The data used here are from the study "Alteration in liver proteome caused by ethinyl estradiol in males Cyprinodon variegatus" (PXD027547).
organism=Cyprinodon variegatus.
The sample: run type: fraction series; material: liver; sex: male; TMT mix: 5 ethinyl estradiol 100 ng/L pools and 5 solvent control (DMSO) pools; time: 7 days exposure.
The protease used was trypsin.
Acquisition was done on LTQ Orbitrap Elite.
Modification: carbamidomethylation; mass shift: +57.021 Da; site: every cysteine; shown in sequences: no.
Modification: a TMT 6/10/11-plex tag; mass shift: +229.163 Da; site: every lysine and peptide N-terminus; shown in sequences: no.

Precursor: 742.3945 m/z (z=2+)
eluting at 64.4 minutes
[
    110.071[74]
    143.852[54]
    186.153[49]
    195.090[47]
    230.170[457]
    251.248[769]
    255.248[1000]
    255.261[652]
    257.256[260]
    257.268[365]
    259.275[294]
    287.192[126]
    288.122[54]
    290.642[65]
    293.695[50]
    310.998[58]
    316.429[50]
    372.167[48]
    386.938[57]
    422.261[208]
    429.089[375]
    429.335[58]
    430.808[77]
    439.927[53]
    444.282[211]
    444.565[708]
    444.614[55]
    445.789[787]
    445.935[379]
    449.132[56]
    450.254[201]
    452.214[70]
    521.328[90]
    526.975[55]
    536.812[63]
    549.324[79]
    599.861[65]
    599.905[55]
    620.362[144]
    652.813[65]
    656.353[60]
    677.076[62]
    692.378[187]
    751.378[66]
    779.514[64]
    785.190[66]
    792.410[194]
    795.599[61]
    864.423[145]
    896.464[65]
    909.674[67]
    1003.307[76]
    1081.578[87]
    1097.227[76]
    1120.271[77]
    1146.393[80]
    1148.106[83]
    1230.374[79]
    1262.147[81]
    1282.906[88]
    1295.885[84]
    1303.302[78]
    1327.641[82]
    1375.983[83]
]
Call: GYVAGDSKND (65%)
Precursor neutral mass: 1482.774 Da
Assignments: 230.170 = whole tag, 422.261 = a2, 450.254 = b2, 792.410 = b6, 692.378 = y4, 864.423 = y6, 620.362 = b4, 287.192 = b1, 521.328 = a3, 549.324 = b3